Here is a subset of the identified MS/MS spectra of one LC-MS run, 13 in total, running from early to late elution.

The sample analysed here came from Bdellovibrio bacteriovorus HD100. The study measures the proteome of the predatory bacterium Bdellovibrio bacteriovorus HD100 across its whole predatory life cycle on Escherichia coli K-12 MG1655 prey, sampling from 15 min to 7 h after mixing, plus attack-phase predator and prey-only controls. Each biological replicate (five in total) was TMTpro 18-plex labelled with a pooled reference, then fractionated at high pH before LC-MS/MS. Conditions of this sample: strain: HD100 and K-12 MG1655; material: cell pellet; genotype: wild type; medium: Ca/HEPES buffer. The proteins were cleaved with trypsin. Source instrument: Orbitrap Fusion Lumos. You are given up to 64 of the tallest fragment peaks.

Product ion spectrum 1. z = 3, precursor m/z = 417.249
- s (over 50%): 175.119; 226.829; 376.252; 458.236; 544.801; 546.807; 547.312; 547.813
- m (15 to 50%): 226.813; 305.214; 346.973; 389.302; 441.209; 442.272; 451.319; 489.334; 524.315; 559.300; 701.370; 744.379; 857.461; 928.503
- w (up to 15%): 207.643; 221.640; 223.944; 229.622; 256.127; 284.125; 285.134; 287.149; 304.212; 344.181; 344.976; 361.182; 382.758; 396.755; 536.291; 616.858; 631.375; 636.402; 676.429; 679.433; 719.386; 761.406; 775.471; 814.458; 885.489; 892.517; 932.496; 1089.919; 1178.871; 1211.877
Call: (tmtpro)-AIFRPGER
Estimated confidence: 99%
Bonds covered: 6 of 7; Protein match: Adventurous gliding motility protein S (aglS, Q6MPL2)
Fragment ions:
y1	175.119
y4(2+)	229.622
internal-PGE	284.125
cleaved tag	305.214
y3	361.182
b1	376.252
b4(2+)	396.755
y4-NH3	441.209
y4	458.236
b2	489.334
b3	636.402
y6-NH3	744.379
y6	761.406
b4-NH3	775.471
y7-NH3	857.461

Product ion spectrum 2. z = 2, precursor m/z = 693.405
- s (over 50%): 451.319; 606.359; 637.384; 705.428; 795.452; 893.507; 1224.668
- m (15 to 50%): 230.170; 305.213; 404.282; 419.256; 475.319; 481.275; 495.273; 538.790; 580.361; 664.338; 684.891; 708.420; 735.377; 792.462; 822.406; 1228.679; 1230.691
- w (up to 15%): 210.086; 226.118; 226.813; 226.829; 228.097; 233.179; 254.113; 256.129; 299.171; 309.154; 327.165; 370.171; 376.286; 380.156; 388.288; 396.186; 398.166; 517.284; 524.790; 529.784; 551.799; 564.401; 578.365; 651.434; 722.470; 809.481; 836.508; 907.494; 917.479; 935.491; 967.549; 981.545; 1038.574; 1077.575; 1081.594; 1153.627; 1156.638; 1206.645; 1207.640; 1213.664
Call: (tmtpro)-NMNASLK(tmtpro)
Estimated confidence: 99%
Bonds covered: 6 of 6; Protein match: FecR protein domain-containing protein (Bd2101, Q6MLB3)
Fragment ions:
cleaved tag	305.213
b1	419.256
y1	451.319
y2	564.401
y3	651.434
b3	664.338
p-NH3(2+)	684.891
y4	722.470
b4	735.377
b5	822.406
y5	836.508
a6	907.494
b6-H2O	917.479
b6	935.491
y6	967.549

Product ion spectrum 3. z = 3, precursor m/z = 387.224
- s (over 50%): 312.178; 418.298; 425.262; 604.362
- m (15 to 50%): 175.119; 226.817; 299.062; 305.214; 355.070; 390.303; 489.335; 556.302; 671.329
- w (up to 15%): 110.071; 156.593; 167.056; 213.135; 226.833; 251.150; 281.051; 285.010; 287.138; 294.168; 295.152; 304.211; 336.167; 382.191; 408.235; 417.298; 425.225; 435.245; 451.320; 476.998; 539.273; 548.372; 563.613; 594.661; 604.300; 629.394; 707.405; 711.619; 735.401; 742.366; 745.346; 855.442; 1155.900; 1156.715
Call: (tmtpro)-LADMLHR
Estimated confidence: 99%
Bonds covered: 6 of 6; Protein match: Regulatory protein RecX (recX, Q6MQG6)
Fragment ions:
Imm-H	110.071
y2(2+)	156.593
y1	175.119
y3(2+)	213.135
internal-LH	251.150
y2-H2O	294.168
y2-NH3	295.152
cleaved tag	305.214
y2	312.178
y5(2+)	336.167
internal-MLH	382.191
a1	390.303
y3-NH3	408.235
b1	418.298
y3	425.262
b2	489.335
y4-NH3	539.273
y4	556.302
b3	604.362
y5	671.329
a4	707.405
b4	735.401
y6	742.366

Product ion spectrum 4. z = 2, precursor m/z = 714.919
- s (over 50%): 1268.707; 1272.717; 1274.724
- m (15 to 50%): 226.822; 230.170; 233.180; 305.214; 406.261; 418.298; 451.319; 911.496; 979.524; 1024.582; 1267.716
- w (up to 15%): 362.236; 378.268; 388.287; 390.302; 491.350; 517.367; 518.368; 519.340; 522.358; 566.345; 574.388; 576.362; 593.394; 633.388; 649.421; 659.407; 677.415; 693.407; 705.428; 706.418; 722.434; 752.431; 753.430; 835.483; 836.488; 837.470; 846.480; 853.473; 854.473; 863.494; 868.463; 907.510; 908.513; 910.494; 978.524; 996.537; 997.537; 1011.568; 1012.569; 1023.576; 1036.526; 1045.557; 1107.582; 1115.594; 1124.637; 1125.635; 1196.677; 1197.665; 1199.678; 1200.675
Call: (tmtpro)-TLGTWDK(tmtpro)
Estimated confidence: 99%
Bonds covered: 6 of 6; Protein match: Cytosol aminopeptidase (pepA, Q6MK58)
Fragment ions:
cleaved tag	305.214
a1	378.268
b1	406.261
y1	451.319
a2	491.350
b2	519.340
y2	566.345
b3	576.362
a4	649.421
b4-H2O	659.407
b4	677.415
y3	752.431
y4	853.473
b5	863.494
y5	910.494
b6	978.524
y6	1023.576
Apparently also in the isolation window: (tmtpro)-LVGMEAAK(tmtpro) (2+, m/z 713.93): b2 517.367, y2 522.358, b3 574.388, y3 593.394, b4 705.428, y4 722.434

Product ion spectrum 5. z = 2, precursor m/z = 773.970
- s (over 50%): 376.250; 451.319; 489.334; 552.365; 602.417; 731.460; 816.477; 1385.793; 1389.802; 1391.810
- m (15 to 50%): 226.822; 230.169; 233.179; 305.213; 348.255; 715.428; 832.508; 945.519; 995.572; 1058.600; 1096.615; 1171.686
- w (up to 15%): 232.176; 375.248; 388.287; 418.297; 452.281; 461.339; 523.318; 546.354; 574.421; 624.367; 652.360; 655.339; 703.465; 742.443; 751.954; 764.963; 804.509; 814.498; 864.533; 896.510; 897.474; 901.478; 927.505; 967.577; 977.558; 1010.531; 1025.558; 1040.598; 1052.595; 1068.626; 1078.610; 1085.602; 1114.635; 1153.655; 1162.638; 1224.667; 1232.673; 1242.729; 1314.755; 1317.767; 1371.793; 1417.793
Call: (tmtpro)-AILETYTK(tmtpro)
Estimated confidence: 99%
Bonds covered: 7 of 7; Protein match: 2-methylcitrate dehydratase (Bd2500, Q6MKA6)
Fragment ions:
cleaved tag	305.213
a1	348.255
b1	376.250
y1	451.319
a2	461.339
b2	489.334
y2	552.365
a3	574.421
b3	602.417
a4	703.465
y3	715.428
b4	731.460
p-H2O(2+)	764.963
a5	804.509
b5-H2O	814.498
y4	816.477
b5	832.508
y5-H2O	927.505
y5	945.519
a6	967.577
b6-H2O	977.558
b6	995.572
y6-H2O	1040.598
y6	1058.600
a7	1068.626
b7-H2O	1078.610
b7	1096.615
y7	1171.686

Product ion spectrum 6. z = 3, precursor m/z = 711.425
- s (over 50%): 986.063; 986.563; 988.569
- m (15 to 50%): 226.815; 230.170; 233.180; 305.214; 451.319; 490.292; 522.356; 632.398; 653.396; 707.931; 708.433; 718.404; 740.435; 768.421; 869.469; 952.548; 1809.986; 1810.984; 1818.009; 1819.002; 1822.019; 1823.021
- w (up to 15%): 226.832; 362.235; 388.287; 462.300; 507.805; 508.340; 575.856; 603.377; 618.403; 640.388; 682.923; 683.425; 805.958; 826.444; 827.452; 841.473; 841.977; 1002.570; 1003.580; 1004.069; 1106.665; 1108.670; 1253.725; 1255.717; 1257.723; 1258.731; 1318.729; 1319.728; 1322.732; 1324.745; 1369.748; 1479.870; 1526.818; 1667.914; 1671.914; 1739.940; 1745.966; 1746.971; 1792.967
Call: (tmtpro)-GQLDK(tmtpro)LTDMAK(tmtpro)
Estimated confidence: 99%
Bonds covered: 10 of 10; Protein match: Aspartate--tRNA(Asp/Asn) ligase (aspS, Q6MI59)
Fragment ions:
cleaved tag	305.214
b1	362.235
y1	451.319
a2	462.300
b2	490.292
y2	522.356
b5(2+)	575.856
b3	603.377
b6(2+)	632.398
y3	653.396
b7(2+)	682.923
b7(2+)+i	683.425
y7(2+)	707.931
y7(2+)+i	708.433
b4	718.404
b8(2+)	740.435
y4	768.421
b9(2+)	805.958
b10(2+)	841.473
b10(2+)+i	841.977
y5	869.469
b8	1479.870

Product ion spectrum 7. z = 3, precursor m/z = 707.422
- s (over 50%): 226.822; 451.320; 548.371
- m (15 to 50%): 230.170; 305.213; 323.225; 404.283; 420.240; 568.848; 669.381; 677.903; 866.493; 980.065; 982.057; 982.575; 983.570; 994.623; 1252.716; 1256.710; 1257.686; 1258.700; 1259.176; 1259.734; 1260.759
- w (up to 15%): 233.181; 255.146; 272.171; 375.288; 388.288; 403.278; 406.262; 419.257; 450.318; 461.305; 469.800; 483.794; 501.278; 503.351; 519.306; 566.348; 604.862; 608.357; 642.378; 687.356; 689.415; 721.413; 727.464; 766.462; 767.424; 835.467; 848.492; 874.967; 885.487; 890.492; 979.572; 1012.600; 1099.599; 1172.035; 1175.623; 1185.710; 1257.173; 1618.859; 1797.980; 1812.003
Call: (tmtpro)-NGK(tmtpro)IDFASLDK(tmtpro)
Estimated confidence: 90%
Bonds covered: 8 of 10; Protein match: 4-hydroxy-tetrahydrodipicolinate synthase (dapA, Q6MRM9)
Fragment ions:
cleaved tag	305.213
b1	419.257
y1	451.320
y2	566.348
b5(2+)	568.848
b6(2+)	642.378
b7-NH3(2+)	669.381
b7(2+)	677.903
b8(2+)	721.413
y4	766.462
b10(2+)	835.467
y7	1099.599

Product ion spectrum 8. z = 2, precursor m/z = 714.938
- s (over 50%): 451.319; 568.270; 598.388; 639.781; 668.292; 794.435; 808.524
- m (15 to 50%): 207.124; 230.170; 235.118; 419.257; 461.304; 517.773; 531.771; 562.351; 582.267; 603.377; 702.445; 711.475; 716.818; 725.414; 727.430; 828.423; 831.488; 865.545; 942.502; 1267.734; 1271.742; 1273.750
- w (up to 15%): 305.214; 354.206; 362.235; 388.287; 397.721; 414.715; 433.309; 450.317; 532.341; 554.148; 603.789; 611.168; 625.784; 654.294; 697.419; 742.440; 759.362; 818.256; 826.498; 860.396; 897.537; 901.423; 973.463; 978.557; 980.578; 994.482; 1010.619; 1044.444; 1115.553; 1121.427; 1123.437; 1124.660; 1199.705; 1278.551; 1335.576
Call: (tmtpro)-NLAVEFK(tmtpro)
Estimated confidence: 99%
Bonds covered: 6 of 6; Protein match: ABC-type dipeptide transport system, ATPase component (dppD, Q6MNM5)
Fragment ions:
cleaved tag	305.214
b1	419.257
y1-H2O	433.309
y1	451.319
b2	532.341
y2	598.388
b3	603.377
b4	702.445
y3	727.430
y4	826.498
b5	831.488
y5	897.537
b6	978.557
y6	1010.619

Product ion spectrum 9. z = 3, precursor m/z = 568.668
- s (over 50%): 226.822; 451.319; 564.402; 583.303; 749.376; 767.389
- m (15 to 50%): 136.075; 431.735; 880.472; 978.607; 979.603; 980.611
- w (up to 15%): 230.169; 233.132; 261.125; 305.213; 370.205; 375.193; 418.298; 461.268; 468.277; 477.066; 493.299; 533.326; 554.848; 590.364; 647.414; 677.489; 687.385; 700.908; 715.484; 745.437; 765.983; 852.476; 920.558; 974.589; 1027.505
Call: (tmtpro)-YDPSLM(ox)LIK(tmtpro)
Estimated confidence: 99%
Bonds covered: 7 of 8; Protein match: Oxidase-related protein (cbaB, Q6MI75)
Fragment ions:
Imm-Y	136.075
internal-LM(ox)-CO	233.132
internal-LM(ox)	261.125
cleaved tag	305.213
y1	451.319
b1	468.277
y2	564.402
b2	583.303
y3	677.489
b4-H2O	749.376
b4	767.389
a5	852.476
b5	880.472
b6	1027.505

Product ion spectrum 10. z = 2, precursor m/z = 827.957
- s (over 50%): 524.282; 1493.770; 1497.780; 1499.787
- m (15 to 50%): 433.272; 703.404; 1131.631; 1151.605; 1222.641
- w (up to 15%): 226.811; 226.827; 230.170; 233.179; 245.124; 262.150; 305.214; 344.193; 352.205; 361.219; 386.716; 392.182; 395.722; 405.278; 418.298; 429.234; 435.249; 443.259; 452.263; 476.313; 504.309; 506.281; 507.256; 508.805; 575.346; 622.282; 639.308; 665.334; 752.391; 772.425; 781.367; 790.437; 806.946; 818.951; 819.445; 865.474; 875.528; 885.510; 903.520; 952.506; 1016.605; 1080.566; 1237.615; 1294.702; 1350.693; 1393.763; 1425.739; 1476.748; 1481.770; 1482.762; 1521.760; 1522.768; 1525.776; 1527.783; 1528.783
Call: (tmtpro)-QAAQSILDYVSR
Estimated confidence: 99%
Bonds covered: 10 of 11; Protein match: Putative outer membrane protein (Bd3059, Q6MIT9)
Fragment ions:
y2-NH3	245.124
y2	262.150
cleaved tag	305.214
y3-NH3	344.193
y3	361.219
internal-LDY	392.182
a1	405.278
internal-SILD	429.234
b1	433.272
a2	476.313
b2	504.309
y4-NH3	507.256
y4	524.282
b3	575.346
y5-NH3	622.282
y5	639.308
b4	703.404
y6	752.391
b5-H2O	772.425
b5	790.437
p-H2O(2+)	818.951
p-NH3(2+)	819.445
y7	865.474
a6	875.528
b6-H2O	885.510
b6	903.520
y8	952.506
b7	1016.605
y9	1080.566
b8	1131.631
y10	1151.605
y11	1222.641
b9	1294.702
b10	1393.763

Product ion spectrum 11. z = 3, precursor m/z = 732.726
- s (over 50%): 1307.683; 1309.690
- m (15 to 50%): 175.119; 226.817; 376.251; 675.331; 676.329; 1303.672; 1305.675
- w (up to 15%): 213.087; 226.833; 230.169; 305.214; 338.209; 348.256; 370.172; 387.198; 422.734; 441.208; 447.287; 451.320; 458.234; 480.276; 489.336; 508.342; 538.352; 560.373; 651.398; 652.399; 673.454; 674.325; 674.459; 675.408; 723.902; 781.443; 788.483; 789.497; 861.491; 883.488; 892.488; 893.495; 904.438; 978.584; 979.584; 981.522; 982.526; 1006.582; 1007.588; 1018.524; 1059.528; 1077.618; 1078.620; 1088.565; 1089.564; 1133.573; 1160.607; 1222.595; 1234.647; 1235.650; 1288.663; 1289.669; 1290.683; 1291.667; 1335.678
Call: (tmtpro)-ALYEYDYIWHSK(tmtpro)
Estimated confidence: 99%
Bonds covered: 10 of 11; Protein match: PilZ domain-containing protein (Bd3100, Q6MIQ1)
Fragment ions:
cleaved tag	305.214
y3(2+)	338.209
a1	348.256
b1	376.251
y4-NH3(2+)	422.734
y1	451.320
b2	489.336
y2	538.352
b3	652.399
y3	675.408
b4	781.443
y4	861.491
b6	1059.528
b7	1222.595
y7-H2O	1234.647
a8	1307.683
b8	1335.678

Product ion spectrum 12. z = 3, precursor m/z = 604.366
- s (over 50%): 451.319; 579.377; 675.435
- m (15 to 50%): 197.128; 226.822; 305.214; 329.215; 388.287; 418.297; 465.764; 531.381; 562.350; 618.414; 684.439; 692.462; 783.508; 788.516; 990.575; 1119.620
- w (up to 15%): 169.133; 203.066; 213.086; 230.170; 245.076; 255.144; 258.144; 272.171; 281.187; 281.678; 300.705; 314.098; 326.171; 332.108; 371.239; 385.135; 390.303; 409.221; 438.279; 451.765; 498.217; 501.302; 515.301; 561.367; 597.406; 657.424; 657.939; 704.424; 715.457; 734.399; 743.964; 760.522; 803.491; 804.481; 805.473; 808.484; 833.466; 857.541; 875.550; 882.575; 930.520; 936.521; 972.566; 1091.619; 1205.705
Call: (tmtpro)-LISGLSDELQK(tmtpro)
Estimated confidence: 99%
Bonds covered: 10 of 10; Protein match: Chromosome partitioning protein (parB, Q6MGM0)
Fragment ions:
internal-SD	203.066
internal-DE	245.076
internal-ISG	258.144
y2-NH3(2+)	281.678
cleaved tag	305.214
internal-SDE-H2O	314.098
internal-SDE	332.108
a1	390.303
b1	418.297
y1	451.319
b2	531.381
y2-H2O	561.367
y2-NH3	562.350
y2	579.377
b3	618.414
b4-H2O	657.424
b4	675.435
y3	692.462
a5	760.522
b5	788.516
y4-H2O	803.491
y4-NH3	804.481
b6-H2O	857.541
b6	875.550
y5	936.521
b7-H2O	972.566
b7	990.575
a8	1091.619
b8	1119.620

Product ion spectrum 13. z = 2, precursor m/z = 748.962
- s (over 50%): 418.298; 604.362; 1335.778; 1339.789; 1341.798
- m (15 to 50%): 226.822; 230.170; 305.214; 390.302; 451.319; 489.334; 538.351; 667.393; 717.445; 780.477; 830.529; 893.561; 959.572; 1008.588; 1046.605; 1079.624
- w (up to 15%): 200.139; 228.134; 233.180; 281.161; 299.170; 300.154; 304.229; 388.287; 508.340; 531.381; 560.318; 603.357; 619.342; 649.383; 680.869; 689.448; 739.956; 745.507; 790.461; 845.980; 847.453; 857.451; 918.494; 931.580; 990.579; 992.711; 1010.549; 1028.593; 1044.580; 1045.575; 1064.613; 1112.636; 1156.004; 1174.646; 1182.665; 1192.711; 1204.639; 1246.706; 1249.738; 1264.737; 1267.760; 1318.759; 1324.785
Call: (tmtpro)-LADILESK(tmtpro)
Estimated confidence: 99%
Bonds covered: 7 of 7; Protein match: Fused isobutyryl-CoA mutase (icmF, Q6MLZ8)
Fragment ions:
internal-ADI	300.154
cleaved tag	305.214
a1	390.302
b1	418.298
y1	451.319
b2	489.334
y2	538.351
b3	604.362
y3-H2O	649.383
y3	667.393
a4	689.448
b4	717.445
p-H2O(2+)	739.956
y4	780.477
b5	830.529
y5	893.561
a6	931.580
b6	959.572
y6-H2O	990.579
y6	1008.588
b7-H2O	1028.593
b7	1046.605
y7	1079.624